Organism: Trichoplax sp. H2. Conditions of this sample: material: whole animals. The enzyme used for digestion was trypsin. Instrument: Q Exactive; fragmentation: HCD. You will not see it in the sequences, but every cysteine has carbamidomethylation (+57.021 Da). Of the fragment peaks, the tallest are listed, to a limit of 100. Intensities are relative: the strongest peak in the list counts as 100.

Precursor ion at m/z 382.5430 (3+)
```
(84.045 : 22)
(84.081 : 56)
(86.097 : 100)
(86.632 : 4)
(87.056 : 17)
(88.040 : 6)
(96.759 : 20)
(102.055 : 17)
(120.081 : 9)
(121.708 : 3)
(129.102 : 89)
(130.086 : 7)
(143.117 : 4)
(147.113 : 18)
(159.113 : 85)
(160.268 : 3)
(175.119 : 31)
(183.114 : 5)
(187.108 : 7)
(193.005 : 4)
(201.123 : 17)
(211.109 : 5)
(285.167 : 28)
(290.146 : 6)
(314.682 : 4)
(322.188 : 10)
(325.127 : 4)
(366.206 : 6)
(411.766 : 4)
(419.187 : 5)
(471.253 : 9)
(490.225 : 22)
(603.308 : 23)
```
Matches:
* SVEVKLAEDR, very strong
Theoretical neutral mass: 1144.6088 Da
Precursor mass error: -1.4 ppm
Share of listed intensity explained: 60%
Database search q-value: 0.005
Source protein: RRM domain-containing protein (TRIADDRAFT_54175, B3RRB5)
Observed mass: 1144.607 Da
Order taken from the database: S1-V2, E3-V4
Marked peaks: 84.045: immonium E-H2O, 84.081: immonium K-NH3, 86.097: immonium L/I, 88.040: immonium D, 102.055: immonium E, 159.113: a2, 175.119: y1, 187.108: b2, 290.146: y2, 366.206: y6++, 419.187: y3, 471.253: y8-H2O++, 490.225: y4, 603.308: y5